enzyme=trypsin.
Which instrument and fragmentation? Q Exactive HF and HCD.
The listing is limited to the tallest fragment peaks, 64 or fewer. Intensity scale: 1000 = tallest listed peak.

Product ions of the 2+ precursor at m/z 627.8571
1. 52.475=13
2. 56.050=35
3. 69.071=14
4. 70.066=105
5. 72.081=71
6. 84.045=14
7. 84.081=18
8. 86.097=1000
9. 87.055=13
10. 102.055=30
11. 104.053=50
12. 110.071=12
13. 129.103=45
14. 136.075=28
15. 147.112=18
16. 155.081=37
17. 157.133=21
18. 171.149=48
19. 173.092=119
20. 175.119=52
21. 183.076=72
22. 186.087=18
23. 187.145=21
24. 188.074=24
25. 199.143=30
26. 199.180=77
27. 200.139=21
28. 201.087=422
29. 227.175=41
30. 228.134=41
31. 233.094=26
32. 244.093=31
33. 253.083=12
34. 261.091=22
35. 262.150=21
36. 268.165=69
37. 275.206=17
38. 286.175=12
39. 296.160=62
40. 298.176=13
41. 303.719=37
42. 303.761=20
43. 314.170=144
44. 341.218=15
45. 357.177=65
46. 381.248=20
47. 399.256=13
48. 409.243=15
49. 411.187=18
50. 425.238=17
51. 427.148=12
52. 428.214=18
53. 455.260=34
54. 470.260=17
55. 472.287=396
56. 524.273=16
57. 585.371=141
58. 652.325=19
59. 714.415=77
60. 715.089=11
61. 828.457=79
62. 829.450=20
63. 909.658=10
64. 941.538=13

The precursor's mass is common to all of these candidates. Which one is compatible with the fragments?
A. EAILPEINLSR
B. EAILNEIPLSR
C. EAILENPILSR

The answer is B. Ion matches (b and y): 6 for A, 9 for B and 7 for C.

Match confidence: 99%
Fragment ions:
m/z 70.07: imm. P
m/z 84.05: imm. E-H2O
m/z 86.10: imm. L/I
m/z 87.06: imm. N
m/z 102.06: a1
m/z 173.09: a2
m/z 175.12: y1
m/z 183.08: b2-H2O
m/z 199.18: IL-CO internal
m/z 200.14: LN-CO internal
m/z 201.09: b2
m/z 227.18: IL internal
m/z 228.13: LN internal
m/z 244.09: NE internal
m/z 262.15: y2
m/z 286.18: a3
m/z 296.16: b3-H2O
m/z 298.18: PLS internal
m/z 314.17: b3
m/z 341.22: ILN internal
m/z 357.18: LNE internal
m/z 409.24: b4-H2O
m/z 455.26: y4-NH3
m/z 470.26: ILNE internal
m/z 472.29: y4
m/z 524.27: b5-NH3
m/z 585.37: y5
m/z 652.33: b6-H2O
m/z 714.42: y6
m/z 828.46: y7
m/z 941.54: y8